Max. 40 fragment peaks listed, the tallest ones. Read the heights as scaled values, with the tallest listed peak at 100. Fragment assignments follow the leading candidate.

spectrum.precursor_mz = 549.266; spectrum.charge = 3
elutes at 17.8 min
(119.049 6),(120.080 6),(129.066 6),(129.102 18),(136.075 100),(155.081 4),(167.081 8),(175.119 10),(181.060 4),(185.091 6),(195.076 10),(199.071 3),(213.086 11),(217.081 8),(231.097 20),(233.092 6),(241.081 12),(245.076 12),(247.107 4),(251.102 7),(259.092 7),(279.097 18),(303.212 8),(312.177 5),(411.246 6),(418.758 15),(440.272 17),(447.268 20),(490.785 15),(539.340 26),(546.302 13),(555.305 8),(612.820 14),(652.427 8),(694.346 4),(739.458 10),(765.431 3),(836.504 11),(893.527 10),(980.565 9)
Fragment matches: y2 at 303.212; y3 at 440.272; y4 at 539.340; y5 at 652.427; y6 at 739.458; y7 at 836.504; y7++ at 418.758; y8 at 893.527; y8++ at 447.268; y9 at 980.565; y9++ at 490.785; y10++ at 555.305; y11++ at 612.820; y12++ at 694.346; b2 at 259.092; y1-H2O at 129.102; y10-H2O++ at 546.302; b2-H2O at 241.081; a2 at 231.097; internal GP at 155.081; internal PS-H2O at 167.081; internal PS at 185.091; internal ES-H2O at 199.071; internal ES at 217.081; internal DE at 245.076; internal YD-CO at 251.102; internal YD at 279.097; Y immonium at 136.075
Sequences that fit:
#1 EEYDESGPSIVHRK, probability 99%
Modified residues: none
Chemical formula: C70H108N20O26
Calculated monoisotopic mass: 1644.7744 Da
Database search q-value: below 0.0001
Neutral mass: 1644.776 Da
Residues whose order the peaks leave open: R13-K14

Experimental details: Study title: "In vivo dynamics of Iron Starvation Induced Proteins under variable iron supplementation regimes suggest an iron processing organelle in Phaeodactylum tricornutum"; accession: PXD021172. The biological source of the sample is Phaeodactylum tricornutum. Experimental condition: material: cells. Cleavage enzyme: trypsin. The instrument in this experiment was Q Exactive Plus.